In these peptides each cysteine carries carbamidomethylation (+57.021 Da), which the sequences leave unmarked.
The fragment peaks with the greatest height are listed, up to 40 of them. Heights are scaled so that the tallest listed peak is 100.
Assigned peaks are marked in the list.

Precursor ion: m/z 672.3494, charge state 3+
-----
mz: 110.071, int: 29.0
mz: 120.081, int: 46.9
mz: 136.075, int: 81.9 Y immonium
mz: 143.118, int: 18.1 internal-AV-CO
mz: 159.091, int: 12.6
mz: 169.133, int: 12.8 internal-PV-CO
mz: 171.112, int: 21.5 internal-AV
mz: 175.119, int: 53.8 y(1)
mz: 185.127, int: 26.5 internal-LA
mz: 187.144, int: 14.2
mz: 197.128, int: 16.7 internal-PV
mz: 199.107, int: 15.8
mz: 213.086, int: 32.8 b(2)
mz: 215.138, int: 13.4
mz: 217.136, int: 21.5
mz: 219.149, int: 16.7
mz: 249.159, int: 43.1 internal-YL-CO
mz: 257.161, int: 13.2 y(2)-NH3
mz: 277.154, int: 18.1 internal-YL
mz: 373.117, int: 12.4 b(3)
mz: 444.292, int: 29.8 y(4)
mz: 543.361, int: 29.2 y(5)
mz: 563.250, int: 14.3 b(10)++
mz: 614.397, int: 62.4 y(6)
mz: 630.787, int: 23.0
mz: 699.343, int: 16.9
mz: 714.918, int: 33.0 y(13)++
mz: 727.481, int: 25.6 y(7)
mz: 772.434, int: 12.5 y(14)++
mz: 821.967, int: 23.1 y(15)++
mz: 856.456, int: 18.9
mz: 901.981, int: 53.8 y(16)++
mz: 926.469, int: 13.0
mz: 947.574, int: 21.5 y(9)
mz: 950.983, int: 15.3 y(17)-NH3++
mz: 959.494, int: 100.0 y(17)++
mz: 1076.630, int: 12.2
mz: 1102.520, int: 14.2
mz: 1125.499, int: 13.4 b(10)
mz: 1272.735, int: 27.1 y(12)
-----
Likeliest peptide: PN(+0.98)CVDRPVEGYLAVAVVR
Posterior probability: 99%
Other contenders: none found
Modifications: deamidation on N2
Chemical formula: C88H143N25O27S
Theoretical neutral mass: 2014.0306 Da
Precursor mass error: -2.1 ppm
Bonds covered: 13 of 17
Protein match: Lactotransferrin (LTF, P02788)
Residues: 444-461
Taxon: Homo sapiens
Measured neutral mass: 2014.026 Da
Residues whose order the peaks leave open: P7-E9, A15-V17

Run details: This one is from Homo sapiens. Peptides were fragmented with HCD.